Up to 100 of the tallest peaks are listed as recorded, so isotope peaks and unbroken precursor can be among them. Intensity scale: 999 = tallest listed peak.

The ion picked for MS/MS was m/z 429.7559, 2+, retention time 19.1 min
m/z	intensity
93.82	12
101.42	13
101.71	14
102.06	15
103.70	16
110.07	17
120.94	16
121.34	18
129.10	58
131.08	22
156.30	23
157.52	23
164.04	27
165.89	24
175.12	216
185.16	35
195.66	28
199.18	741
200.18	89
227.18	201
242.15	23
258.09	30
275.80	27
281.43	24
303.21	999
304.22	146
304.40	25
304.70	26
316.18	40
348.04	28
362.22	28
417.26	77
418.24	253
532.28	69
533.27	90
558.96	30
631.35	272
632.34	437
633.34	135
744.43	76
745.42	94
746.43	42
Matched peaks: 175.12 y1, 303.21 y2, 418.24 y3, 533.27 y4, 632.34 y5, 745.42 y6, 227.18 b2, 199.18 a2, 200.18 a2 isotope, 304.22 y2 isotope, 633.34 y5 isotope, 746.43 y6 isotope
Assignment: IIVDN(+0.98)KR
How sure: confident, 99%
Mods: deamidation on N5
Molecular formula: C37H67N11O12
Bonds covered: 6 of 6
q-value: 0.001
Protein match: PKD domain containing protein (Fjoh_0603, A5FMD3)
Location: 681-687
Observed mass: 857.497 Da
Order not fixed by the main ion series: none

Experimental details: organism=Flavobacterium johnsoniae UW101. Sample details: strain: UW101; extract: SDS-PAGE gel bands, trypsin digest. The proteins were cleaved with trypsin. Data acquired on Orbitrap Fusion Lumos.